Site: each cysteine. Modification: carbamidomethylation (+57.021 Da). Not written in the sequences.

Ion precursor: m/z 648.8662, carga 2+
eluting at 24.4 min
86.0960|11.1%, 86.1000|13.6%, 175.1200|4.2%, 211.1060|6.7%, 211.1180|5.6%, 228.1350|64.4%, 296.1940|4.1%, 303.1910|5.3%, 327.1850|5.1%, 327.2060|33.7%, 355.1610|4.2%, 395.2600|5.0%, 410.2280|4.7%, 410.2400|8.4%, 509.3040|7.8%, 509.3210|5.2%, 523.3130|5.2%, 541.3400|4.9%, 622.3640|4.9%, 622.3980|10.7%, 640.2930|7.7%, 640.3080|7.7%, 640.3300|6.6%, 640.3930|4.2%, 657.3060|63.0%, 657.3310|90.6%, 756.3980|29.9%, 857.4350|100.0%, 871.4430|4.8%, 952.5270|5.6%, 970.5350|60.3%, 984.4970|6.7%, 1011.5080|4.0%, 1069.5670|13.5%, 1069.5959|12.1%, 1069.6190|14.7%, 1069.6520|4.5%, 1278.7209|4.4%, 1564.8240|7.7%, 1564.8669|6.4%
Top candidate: INVLTVPQEQR - very high
PTMs: none; Formula: C56H97N17O18; Calculated monoisotopic mass: 1295.7197 Da; Mass error: -1.5 ppm; Share of listed intensity explained: 67%; Observed mass: 1295.718 Da
Identified fragments: 86.0960 immonium L/I; 175.1200 y1; 211.1060 b2-NH3; 228.1350 b2; 327.2060 b3; 355.1610 int. PQE; 541.3400 b5; 622.3980 b6-H2O; 640.3080 y5-NH3; 640.3930 b6; 657.3310 y5; 756.3980 y6; 857.4350 y7; 952.5270 y8-H2O; 970.5350 y8; 1069.5959 y9

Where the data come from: Organism of origin: Streptomyces globisporus. Sample conditions: material: mycelium; setting: rhizosphere isolate of wild medicinal plants; medium: ISP-4 broth; time: 3 days growth; extract: intracellular proteins, tryptic digest. Proteins were subjected to digestion with trypsin. What were the spectra measured on? TripleTOF 5600.